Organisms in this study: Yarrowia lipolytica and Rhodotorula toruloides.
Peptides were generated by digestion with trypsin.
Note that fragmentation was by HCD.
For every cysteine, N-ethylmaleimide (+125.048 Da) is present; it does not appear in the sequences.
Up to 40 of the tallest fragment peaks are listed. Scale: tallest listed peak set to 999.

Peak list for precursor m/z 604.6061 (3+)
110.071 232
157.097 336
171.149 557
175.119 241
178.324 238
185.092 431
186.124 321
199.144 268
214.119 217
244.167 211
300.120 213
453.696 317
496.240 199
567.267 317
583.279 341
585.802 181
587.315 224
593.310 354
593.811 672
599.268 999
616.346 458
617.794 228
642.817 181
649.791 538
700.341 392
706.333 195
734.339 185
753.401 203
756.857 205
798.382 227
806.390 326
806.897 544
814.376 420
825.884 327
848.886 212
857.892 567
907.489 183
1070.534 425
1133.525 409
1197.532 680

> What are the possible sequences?
PSDTLTPNDHACLM[+15.9949]R (confidence 98%)

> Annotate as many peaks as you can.
175.12 = y1; 734.34 = y5; 1197.53 = y9; 599.27 = y9 2+; 649.79 = y10 2+; 706.33 = y11 2+; 756.86 = y12 2+; 814.38 = y13 2+; 857.89 = y14 2+; 185.09 = b2; 300.12 = b3; 1133.53 = y9-CH4SO; 567.27 = y9-CH4SO 2+; 617.79 = y10-CH4SO 2+; 825.88 = y14-CH4SO 2+; 848.89 = y14-H2O 2+; 496.24 = b5-H2O; 157.10 = a2; 583.28 = p-CH4SO 3+; 110.07 = immonium H

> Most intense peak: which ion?
You are looking at y9 2+ at m/z 599.268, which corresponds to the last 9 residues (PNDHACLMR), charge 2+.

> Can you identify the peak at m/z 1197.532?
The ion observed at m/z 1197.532 is y9. It represents the last 9 residues (PNDHACLMR), charge 1+.

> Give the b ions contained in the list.
b2 and b3.

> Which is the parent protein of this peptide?
Mitochondrial import inner membrane translocase subunit TIM13 (FGENESH: predicted gene_13.277, A0A0K3CTN8, Rhodotorula toruloides), residues 178 to 192.